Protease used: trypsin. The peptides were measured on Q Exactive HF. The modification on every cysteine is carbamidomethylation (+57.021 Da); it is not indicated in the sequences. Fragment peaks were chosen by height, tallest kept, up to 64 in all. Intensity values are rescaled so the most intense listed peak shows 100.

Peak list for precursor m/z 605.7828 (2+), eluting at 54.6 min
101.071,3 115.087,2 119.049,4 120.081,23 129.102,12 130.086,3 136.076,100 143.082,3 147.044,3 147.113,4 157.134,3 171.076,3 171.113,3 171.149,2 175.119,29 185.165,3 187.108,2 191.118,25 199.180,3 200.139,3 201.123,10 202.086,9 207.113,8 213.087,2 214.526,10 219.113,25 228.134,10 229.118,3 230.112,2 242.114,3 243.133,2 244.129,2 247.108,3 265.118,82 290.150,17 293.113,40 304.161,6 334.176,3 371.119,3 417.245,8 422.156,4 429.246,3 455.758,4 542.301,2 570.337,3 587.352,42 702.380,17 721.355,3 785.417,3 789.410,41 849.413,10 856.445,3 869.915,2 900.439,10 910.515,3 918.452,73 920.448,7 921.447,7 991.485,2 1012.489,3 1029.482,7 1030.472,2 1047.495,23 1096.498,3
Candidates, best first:
1. YEESDGLLER (99%)
Modified residues: none
Elemental formula: C51H79N13O21
Calculated monoisotopic mass: 1209.5513 Da
Precursor mass error: -0.2 ppm
Bonds covered: 8 of 9
Precursor neutral mass: 1209.551 Da
Peak identities:
101.071,3(?) 115.087,2(?) 119.049,4(?) 120.081,23(?) 129.102,12(?) 130.086,3(?) 136.076,100(Imm-Y) 143.082,3(?) 147.044,3(?) 147.113,4(?) 157.134,3(?) 171.076,3(?) 171.113,3(int GL) 171.149,2(?) 175.119,29(y1) 185.165,3(?) 187.108,2(?) 191.118,25(?) 199.180,3(?) 200.139,3(?) 201.123,10(?) 202.086,9(?) 207.113,8(?) 213.087,2(?) 214.526,10(?) 219.113,25(?) 228.134,10(?) 229.118,3(?) 230.112,2(?) 242.114,3(?) 243.133,2(int LE) 244.129,2(?) 247.108,3(?) 265.118,82(a2) 290.150,17(?) 293.113,40(b2) 304.161,6(y2) 334.176,3(?) 371.119,3(?) 417.245,8(y3) 422.156,4(b3) 429.246,3(?) 455.758,4(?) 542.301,2(?) 570.337,3(?) 587.352,42(y5) 702.380,17(y6) 721.355,3(?) 785.417,3(?) 789.410,41(y7) 849.413,10(?) 856.445,3(?) 869.915,2(?) 900.439,10(y8-H2O) 910.515,3(?) 918.452,73(y8) 920.448,7(?) 921.447,7(?) 991.485,2(?) 1012.489,3(?) 1029.482,7(y9-H2O) 1030.472,2(y9-NH3) 1047.495,23(y9) 1096.498,3(?)